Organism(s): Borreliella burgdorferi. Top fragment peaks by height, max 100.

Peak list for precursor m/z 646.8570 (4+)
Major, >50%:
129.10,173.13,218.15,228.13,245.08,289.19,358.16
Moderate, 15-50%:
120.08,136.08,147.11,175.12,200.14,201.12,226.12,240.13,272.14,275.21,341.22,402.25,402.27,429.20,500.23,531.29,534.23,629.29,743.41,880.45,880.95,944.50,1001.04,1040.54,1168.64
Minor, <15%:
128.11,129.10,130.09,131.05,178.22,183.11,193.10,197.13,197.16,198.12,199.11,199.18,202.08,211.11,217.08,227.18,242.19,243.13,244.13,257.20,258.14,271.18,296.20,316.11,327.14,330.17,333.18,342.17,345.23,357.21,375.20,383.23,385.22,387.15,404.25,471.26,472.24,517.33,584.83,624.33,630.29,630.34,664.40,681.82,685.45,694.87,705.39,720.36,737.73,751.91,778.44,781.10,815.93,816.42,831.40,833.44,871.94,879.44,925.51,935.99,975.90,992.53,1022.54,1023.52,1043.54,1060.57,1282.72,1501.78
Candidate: unassigned
Neutral mass: 2583.399 Da